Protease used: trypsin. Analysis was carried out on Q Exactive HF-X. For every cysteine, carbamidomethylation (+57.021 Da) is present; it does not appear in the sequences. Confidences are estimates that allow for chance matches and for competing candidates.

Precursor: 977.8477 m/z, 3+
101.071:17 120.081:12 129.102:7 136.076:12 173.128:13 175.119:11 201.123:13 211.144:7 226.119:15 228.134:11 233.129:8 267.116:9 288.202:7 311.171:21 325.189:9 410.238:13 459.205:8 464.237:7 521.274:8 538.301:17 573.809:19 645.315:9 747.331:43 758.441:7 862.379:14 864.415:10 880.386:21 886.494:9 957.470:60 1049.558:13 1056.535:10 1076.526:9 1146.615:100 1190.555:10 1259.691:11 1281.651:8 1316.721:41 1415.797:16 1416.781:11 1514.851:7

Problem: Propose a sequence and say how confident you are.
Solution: YMQGTEGLPVNVQVVGLPYQEELVLR
Confidence in the match: confident, 99%

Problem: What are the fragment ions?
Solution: 101.071 = imm Q, 136.076 = imm Y, 175.119 = y1+, 211.144 = int. LP, 228.134 = int. VQ, 267.116 = a2+, 288.202 = y2+, 311.171 = int. PVN, 410.238 = int. PVNV, 538.301 = int. PVNVQ, 573.809 = y9++, 758.441 = y6+, 862.379 = b8-H2O+, 880.386 = b8+, 886.494 = y7+, 1049.558 = y8+, 1076.526 = b10+, 1146.615 = y9+, 1190.555 = b11+, 1259.691 = y10+, 1316.721 = y11+, 1415.797 = y12+, 1514.851 = y13+